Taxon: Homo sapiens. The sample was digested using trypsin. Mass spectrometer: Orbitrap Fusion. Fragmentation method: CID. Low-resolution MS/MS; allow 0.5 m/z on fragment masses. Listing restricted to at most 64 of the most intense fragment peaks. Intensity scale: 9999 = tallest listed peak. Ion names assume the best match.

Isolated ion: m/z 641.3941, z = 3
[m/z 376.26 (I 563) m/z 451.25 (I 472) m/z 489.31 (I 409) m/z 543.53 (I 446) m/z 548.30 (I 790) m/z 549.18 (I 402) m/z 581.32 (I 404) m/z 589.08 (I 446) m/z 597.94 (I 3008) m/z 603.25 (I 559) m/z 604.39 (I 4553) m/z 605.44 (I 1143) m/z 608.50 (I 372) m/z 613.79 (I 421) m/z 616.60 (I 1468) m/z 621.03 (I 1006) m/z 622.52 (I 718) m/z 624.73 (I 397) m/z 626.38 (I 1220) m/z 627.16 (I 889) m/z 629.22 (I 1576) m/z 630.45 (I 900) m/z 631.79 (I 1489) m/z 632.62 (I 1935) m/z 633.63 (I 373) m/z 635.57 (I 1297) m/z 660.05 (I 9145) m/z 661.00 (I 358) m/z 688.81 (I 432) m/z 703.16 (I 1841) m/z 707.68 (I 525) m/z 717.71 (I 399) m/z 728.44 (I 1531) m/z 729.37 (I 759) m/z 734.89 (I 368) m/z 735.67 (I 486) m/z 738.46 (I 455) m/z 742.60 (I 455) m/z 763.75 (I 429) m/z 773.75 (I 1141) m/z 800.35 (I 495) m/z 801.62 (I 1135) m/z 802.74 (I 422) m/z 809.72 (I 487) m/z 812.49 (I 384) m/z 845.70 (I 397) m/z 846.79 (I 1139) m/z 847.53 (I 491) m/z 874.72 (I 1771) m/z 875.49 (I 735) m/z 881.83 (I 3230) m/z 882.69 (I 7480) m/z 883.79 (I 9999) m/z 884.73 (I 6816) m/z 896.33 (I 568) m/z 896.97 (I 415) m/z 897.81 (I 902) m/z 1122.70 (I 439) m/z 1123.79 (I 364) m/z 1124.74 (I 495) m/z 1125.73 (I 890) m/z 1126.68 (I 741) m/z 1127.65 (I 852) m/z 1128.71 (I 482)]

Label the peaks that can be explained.
728.44: y6 | 660.05: y9^2 | 773.75: y11^2 | 376.26: b1 | 489.31: b2 | 604.39: b3 | 597.94: b6^2 | 703.16: b8^2 | 874.72: b11^2 | 635.57: precursor-H2O^3 | 605.44: b3 M+1 | 729.37: y6 M+1

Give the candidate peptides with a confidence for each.
[TMTpro]-ALDASK[TMTpro]PLPVFR
Certainty: 0.99